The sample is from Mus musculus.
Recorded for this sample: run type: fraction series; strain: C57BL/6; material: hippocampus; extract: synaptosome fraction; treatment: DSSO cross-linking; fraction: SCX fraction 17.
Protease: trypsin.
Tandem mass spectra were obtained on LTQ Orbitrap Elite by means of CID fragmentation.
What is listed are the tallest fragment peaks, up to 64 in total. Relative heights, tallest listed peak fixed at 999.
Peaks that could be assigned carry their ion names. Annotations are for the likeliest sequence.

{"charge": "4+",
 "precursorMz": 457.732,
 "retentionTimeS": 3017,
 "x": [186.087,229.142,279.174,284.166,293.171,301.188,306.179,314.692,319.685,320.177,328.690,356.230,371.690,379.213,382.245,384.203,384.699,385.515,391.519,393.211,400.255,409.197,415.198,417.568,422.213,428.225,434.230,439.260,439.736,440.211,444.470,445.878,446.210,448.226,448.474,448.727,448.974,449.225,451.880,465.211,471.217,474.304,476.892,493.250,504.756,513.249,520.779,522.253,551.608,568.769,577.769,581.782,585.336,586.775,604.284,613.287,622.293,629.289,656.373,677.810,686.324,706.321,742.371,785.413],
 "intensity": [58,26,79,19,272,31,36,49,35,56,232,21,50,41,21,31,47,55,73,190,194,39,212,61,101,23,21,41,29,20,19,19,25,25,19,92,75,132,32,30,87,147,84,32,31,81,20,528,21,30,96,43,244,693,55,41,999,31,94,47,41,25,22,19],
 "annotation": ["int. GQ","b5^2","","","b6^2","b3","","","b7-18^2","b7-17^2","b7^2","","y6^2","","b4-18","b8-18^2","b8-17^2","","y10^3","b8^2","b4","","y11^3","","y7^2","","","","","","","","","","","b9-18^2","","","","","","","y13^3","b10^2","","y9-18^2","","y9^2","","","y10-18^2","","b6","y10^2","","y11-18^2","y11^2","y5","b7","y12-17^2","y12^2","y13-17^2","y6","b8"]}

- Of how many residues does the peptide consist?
  A total of 17 residues.

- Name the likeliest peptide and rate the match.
  KATVGQAEEATIDHTEK
Conf.: almost certain, 99%

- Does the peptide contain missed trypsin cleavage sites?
  Total missed: 1 (after K1).

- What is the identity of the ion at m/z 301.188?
  It is b3 at m/z 301.188: the first 3 residues (KAT), charge 1+.

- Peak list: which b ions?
  b3, b4, b5, b6, b7, b8 and b10.

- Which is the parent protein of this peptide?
  A-kinase anchor protein 5 (Akap5, D3YVF0), residues 377 to 393.